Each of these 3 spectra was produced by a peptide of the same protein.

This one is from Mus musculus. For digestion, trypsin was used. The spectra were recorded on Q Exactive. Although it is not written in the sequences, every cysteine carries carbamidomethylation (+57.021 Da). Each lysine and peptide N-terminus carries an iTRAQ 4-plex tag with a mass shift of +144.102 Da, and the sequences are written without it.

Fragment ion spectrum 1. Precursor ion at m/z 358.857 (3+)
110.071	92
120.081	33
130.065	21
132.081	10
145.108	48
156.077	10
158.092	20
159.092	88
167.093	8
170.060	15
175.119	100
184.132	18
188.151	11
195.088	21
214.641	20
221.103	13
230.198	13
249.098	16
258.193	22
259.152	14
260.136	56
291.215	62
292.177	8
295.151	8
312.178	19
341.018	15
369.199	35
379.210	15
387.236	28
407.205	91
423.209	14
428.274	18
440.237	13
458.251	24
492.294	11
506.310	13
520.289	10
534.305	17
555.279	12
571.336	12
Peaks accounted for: [(110.07, "imm H"), (120.08, "imm F"), (145.11, "intact tag"), (158.09, "y1-NH3"), (159.09, "imm W"), (167.09, "GH-CO internal"), (175.12, "y1"), (195.09, "GH internal"), (260.14, "b1"), (295.15, "y2-NH3"), (312.18, "y2"), (369.20, "y3"), (379.21, "a2"), (407.21, "b2"), (492.29, "a3"), (520.29, "b3"), (555.28, "y4")]
Rank 1: DFIWGHR, 0.99

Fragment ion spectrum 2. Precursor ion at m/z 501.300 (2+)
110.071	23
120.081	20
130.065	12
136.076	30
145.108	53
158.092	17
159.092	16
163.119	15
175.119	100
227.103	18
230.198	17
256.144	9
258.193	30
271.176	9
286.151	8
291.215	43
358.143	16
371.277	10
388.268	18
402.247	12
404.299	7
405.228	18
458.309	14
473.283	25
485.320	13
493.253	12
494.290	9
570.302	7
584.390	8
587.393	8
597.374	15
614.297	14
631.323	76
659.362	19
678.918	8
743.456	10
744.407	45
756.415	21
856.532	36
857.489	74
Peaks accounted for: [(145.11, "intact tag"), (158.09, "y1-NH3"), (175.12, "y1"), (230.20, "a1"), (258.19, "b1"), (358.14, "PEM internal"), (371.28, "b2"), (405.23, "y3"), (597.37, "b4"), (614.30, "y5-NH3"), (631.32, "y5"), (744.41, "y6")]
Rank 1: LLPEMVR, 0.90

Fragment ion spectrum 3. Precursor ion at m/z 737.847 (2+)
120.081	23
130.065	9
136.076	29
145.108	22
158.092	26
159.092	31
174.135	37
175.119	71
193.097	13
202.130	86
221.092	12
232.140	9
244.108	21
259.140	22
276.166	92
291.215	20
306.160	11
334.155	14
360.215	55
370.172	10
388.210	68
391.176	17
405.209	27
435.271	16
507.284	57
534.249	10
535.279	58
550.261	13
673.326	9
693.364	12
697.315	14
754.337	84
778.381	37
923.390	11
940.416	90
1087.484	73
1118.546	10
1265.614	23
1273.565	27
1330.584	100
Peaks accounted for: [(120.08, "imm F"), (136.08, "imm Y"), (145.11, "intact tag"), (158.09, "y1-NH3"), (159.09, "imm W"), (174.14, "a1"), (175.12, "y1"), (193.10, "GY-CO internal"), (202.13, "b1"), (221.09, "GY internal"), (244.11, "WG internal"), (259.14, "y2-NH3"), (276.17, "y2"), (306.16, "WF-CO internal"), (334.16, "WF internal"), (360.22, "a2"), (388.21, "b2"), (391.18, "FWG internal"), (405.21, "y3"), (507.28, "a3"), (534.25, "y4"), (535.28, "b3"), (697.32, "y5"), (754.34, "y6"), (778.38, "b5"), (923.39, "y7-NH3"), (940.42, "y7"), (1087.48, "y8"), (1273.57, "y9")]
Rank 1: GWFWGYEETR, 0.99

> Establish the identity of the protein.
GDP-fucose protein O-fucosyltransferase 2 (Pofut2, Q8VHI3).

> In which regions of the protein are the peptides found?
GWFWGYEETR (177-186), DFIWGHR (297-303), LLPEMVR (345-351).

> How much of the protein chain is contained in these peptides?
Out of 429 residues, 24; that is 6%.